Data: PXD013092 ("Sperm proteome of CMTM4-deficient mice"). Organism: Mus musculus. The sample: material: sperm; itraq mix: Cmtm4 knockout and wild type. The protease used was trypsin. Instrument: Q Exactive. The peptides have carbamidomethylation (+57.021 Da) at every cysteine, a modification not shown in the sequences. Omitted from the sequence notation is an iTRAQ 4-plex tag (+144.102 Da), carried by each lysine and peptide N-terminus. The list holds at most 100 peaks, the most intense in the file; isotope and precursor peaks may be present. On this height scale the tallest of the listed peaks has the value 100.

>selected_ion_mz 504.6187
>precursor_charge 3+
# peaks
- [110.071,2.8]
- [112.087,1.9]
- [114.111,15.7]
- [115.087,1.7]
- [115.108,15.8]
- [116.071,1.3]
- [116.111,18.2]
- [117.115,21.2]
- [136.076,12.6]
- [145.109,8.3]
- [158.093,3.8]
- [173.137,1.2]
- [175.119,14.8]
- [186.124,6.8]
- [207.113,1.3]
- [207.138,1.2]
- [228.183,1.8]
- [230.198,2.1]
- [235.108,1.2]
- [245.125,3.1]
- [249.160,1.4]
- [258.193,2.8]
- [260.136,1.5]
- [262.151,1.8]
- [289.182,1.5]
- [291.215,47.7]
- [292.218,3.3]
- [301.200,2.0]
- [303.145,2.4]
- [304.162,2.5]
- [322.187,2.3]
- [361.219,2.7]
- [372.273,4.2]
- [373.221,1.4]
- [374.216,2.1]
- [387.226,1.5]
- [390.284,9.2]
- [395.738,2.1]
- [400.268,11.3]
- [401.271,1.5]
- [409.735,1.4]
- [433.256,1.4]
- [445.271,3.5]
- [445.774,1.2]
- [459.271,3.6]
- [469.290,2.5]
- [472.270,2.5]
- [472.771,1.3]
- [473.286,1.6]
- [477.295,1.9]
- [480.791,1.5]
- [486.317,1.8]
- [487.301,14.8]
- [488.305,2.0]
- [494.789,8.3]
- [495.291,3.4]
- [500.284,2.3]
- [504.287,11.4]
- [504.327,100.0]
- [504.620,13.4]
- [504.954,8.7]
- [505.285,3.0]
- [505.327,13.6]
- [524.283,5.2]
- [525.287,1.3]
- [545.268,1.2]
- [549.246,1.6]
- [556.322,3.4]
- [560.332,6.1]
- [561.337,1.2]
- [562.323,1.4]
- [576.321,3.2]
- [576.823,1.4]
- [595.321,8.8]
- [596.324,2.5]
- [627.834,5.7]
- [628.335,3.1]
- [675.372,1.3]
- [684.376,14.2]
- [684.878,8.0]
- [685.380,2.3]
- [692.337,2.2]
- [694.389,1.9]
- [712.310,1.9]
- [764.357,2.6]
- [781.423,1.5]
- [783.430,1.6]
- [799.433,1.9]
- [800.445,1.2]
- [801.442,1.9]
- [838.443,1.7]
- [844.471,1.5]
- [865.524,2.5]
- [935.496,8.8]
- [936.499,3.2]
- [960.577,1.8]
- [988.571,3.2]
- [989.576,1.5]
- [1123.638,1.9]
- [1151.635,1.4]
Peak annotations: 175.119 [y(1)] | 262.151 [y(2)] | 361.219 [y(3)] | 524.283 [y(4)] | 595.321 [y(5)] | 694.389 [y(6)] | 781.423 [y(7)] | 838.443 [y(8)] | 935.496 [y(9)] | 627.834 [y(11)^2+] | 258.193 [b(1)] | 289.182 [b(3)^2+] | 409.735 [b(6)^2+] | 459.271 [b(7)^2+] | 988.571 [b(8)] | 494.789 [b(8)^2+] | 1151.635 [b(9)] | 576.321 [b(9)^2+] | 158.093 [y(1)-NH3] | 245.125 [y(2)-NH3] | 560.332 [b(3)-NH3] | 801.442 [b(6)-NH3] | 230.198 [a(1)] | 960.577 [a(8)] | 1123.638 [a(9)] | 504.620 [parent^3+] | 112.087 [immonium R-NH3] | 136.076 [immonium Y] | 145.109 [whole tag] | 114.111 [reporter] | 115.108 [reporter] | 116.111 [reporter] | 117.115 [reporter] | 495.291 [b(8)^2+ M+1] | 504.954 [parent^3+ M+1] | 505.285 [parent^3+ M+2] | 525.287 [y(4) M+1] | 561.337 [b(3)-NH3 M+1] | 576.823 [b(9)^2+ M+1] | 596.324 [y(5) M+1] | 628.335 [y(11)^2+ M+1] | 936.499 [y(9) M+1] | 989.576 [b(8) M+1]
Best hit: LYRPGSVAYVSR
Posterior probability: 99%
PTMs: only the fixed ones
Chemical formula: C66[13C]3H110N19[15N]O18
Theoretical neutral mass: 1510.8378 Da
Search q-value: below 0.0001
Protein: ATP-citrate synthase (Acly, Q91V92)
Location: 641-652
Observed mass: 1510.834 Da